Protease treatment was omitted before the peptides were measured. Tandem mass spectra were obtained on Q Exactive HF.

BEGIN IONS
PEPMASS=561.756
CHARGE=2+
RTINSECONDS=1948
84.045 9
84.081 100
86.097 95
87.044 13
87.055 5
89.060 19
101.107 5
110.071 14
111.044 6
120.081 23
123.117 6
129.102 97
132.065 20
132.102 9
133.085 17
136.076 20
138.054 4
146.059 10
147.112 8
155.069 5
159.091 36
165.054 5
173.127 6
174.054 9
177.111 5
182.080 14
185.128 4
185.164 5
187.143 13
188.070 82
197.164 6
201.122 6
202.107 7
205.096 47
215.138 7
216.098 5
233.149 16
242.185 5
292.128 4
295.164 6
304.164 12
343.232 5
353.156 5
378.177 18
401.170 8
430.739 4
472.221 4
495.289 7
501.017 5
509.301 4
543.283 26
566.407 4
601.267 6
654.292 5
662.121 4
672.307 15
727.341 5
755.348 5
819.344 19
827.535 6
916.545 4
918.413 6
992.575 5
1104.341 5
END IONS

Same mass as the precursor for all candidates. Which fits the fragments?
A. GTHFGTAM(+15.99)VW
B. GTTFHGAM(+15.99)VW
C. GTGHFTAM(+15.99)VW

Option: C; peptide: GTGHFTAM(+15.99)VW.

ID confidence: very strong
Peak identities: 205.10 [y1], 304.16 [y2], 216.10 [b3], 353.16 [b4], 601.27 [b6], 672.31 [b7], 819.34 [b8], 918.41 [b9], 654.29 [b7-H2O], 755.35 [b8-CH4SO], 401.17 [b8-H2O 2+], 110.07 [immonium H], 120.08 [immonium F], 159.09 [immonium W]